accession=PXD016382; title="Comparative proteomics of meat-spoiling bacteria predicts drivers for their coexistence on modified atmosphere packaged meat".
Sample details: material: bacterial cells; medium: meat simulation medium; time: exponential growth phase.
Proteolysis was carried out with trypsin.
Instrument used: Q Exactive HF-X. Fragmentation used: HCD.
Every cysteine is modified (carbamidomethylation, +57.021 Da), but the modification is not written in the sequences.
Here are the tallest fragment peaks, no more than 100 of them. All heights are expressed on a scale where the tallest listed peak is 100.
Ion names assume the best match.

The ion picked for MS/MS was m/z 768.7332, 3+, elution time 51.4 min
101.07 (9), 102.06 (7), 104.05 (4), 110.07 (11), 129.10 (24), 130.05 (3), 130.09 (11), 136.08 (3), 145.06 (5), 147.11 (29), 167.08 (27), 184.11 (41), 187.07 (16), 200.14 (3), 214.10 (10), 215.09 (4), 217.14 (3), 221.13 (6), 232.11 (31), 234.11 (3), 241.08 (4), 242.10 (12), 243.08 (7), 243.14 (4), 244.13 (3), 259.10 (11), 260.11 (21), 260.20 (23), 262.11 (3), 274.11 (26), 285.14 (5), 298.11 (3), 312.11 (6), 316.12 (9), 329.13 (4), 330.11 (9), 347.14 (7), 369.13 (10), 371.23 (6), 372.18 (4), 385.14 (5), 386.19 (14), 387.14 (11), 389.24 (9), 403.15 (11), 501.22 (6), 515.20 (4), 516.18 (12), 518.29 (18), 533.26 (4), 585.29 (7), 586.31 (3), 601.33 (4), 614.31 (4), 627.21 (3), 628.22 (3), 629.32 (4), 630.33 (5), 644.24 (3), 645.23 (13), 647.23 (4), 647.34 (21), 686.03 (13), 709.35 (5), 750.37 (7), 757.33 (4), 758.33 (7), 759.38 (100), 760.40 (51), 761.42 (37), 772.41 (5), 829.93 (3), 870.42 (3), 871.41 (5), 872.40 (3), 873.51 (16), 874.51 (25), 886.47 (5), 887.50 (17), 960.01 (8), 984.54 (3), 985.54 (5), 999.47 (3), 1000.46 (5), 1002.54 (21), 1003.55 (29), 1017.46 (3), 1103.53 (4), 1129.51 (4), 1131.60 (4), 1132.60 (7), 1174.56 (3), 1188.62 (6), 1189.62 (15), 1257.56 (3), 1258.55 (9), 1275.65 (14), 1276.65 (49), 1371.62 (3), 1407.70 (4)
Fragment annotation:
imm H 110.07
y1-H2O 129.10
y1-NH3 130.09
y1 147.11
a2 221.13
b6-H2O++ 372.18
b3 386.19
b4 533.26
y12++ 601.33
y20+++ 686.03
b13++ 709.35
y16++ 772.41
y17++ 829.93
y18++ 886.47
y9 887.50
y19++ 960.01
b10 1103.53
b11 1174.56
Top candidate: TFHFIDIGGDAKDPSALSDAVK (strong, 90%)
Modified residues: none | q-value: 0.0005 | Source protein: Peptidase M16 (CKN69_12490, A0A2R8A1J8) | Position in protein: 319-340 | Precursor neutral mass: 2303.178 Da | Order not fixed by the main ion series: T1-F2, I7-D10, K12-D13, P14-V21
Likely also present: QMSGEEILEEEIK, 2+, precursor 767.88. Ions: b2 260.11, y2 260.20, b3 347.14, y3 389.24, y4 518.29, y5 647.34, y7 873.51, y9 1131.60, y10 1188.62, y11 1275.65